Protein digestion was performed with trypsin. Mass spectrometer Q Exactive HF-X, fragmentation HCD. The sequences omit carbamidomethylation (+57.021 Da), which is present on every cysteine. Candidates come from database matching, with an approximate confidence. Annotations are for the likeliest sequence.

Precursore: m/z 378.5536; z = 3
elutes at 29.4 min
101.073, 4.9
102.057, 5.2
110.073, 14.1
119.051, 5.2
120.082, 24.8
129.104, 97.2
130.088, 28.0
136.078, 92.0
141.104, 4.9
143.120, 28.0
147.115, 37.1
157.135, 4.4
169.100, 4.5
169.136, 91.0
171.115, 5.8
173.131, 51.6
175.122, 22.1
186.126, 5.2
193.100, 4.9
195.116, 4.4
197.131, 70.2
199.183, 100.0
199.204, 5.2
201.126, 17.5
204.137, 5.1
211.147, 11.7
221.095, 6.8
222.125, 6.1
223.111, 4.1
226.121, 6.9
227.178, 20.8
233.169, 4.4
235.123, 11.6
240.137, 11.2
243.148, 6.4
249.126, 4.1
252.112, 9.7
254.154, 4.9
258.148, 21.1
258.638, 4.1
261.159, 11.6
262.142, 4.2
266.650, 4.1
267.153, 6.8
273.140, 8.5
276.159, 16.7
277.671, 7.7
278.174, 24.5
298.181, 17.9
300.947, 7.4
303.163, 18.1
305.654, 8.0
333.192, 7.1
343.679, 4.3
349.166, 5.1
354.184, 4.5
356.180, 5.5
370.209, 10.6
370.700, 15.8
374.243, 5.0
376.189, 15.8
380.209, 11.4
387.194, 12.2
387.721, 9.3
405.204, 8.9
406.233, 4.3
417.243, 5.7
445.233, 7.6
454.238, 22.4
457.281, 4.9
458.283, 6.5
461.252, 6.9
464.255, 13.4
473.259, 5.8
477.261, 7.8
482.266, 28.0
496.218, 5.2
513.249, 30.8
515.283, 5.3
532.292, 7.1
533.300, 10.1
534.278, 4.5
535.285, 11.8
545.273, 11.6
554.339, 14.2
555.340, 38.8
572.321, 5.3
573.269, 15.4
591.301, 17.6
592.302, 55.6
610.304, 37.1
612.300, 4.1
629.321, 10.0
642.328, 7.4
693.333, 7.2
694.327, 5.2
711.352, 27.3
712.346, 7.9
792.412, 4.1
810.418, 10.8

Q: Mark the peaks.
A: 262.142 is y2 +KD; 376.189 is y3 +N; 513.249 is y4 +H; 610.304 is y5 +P; 305.654 is y5(2+); 711.352 is y6 +T; 356.180 is y6(2+); 810.418 is y7 +V; 454.238 is y8(2+) +P; 303.163 is y8(3+); 227.178 is b2 +II; 496.218 is y4-NH3; 693.333 is y6-H2O; 694.327 is y6-NH3; 792.412 is y7-H2O; 445.233 is y8-H2O(2+); 199.183 is a2; 298.181 is internal-PVT; 349.166 is internal-PHN; 380.209 is internal-HNK; 477.261 is internal-PHNK; 532.292 is internal-PVTPH; 110.073 is immonium H

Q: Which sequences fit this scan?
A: IIPVTPHNKD
Match confidence: near certain, 99%